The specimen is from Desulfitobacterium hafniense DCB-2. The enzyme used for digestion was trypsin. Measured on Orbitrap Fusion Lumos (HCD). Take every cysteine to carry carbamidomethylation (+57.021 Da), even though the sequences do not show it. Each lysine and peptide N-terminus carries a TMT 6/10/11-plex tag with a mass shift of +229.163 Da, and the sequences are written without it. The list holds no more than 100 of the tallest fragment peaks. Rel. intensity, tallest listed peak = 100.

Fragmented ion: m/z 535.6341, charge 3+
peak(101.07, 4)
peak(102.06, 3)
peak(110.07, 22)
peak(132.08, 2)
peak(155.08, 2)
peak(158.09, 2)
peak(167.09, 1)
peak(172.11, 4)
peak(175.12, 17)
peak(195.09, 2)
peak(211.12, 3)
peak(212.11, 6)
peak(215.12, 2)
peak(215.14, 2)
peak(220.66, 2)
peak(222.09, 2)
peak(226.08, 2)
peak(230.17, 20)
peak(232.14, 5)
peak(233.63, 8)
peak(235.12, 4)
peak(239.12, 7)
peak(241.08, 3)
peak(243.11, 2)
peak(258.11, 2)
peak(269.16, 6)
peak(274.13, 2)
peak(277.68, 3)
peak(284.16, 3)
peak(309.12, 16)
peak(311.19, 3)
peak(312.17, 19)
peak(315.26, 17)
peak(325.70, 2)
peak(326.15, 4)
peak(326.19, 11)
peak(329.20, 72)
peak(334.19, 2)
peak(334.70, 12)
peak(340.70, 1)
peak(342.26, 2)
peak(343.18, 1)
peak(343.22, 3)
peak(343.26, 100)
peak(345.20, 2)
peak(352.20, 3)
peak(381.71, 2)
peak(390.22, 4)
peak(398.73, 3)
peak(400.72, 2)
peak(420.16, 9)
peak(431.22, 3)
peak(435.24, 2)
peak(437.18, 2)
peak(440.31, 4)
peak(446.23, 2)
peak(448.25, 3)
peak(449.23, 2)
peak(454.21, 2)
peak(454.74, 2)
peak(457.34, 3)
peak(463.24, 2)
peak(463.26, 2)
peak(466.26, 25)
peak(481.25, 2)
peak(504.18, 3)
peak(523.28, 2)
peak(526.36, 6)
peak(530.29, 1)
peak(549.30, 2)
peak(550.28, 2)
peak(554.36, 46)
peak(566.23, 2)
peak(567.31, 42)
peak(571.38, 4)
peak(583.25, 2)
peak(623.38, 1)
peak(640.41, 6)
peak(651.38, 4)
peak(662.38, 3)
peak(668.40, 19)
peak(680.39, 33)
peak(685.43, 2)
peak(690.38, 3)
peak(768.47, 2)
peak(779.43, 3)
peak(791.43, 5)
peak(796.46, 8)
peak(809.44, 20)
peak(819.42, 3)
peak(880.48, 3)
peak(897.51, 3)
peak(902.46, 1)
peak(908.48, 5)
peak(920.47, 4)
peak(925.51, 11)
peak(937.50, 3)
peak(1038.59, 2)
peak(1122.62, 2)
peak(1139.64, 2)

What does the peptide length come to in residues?
12 residues.

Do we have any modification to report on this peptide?
The answer is no.

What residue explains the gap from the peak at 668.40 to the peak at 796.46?
That is a gap of 128.06, so it matches glutamine (Q) (residue mass 128.06).

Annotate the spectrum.
175.12 y1, 232.14 y2, 329.20 y3, 466.26 y4, 233.63 y4^2+, 567.31 y5, 284.16 y5^2+, 680.39 y6, 340.70 y6^2+, 809.44 y7, 937.50 y8, 343.26 b1, 440.31 b2, 554.36 b3, 668.40 b4, 796.46 b5, 925.51 b6, 1038.59 b7, 1139.64 b8, 158.09 y1-NH3, 215.12 y2-NH3, 311.19 y3-H2O, 312.17 y3-NH3, 448.25 y4-H2O, 449.23 y4-NH3, 549.30 y5-H2O, 550.28 y5-NH3, 662.38 y6-H2O, 791.43 y7-H2O, 920.47 y8-NH3, 651.38 b4-NH3, 779.43 b5-NH3, 908.48 b6-NH3, 315.26 a1, 526.36 a3, 640.41 a4, 768.47 a5, 897.51 a6, 155.08 int(PG), 211.12 int(TH-CO), 212.11 int(PN), 215.14 int(LT), 235.12 int(HP), 239.12 int(TH), 243.11 int(NQ), 258.11 int(QE), 326.15 int(PNN), 334.19 int(LTH-H2O), 352.20 int(LTH), 454.21 int(PNNQ), 481.25 int(ELTH), 583.25 int(PNNQE), 101.07 Imm-Q, 102.06 Imm-E, 110.07 Imm-H, 230.17 intact tag

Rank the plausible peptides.
LPNNQELTHPGR - almost certain, 99%

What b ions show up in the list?
b1, b2, b3, b4, b5, b6, b7 and b8.

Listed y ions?
y1, y2, y3, y4, y5, y6, y7 and y8.

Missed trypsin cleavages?
No missed sites.

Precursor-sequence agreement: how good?
+10.7 ppm, based on a calculated m/z of 535.6284.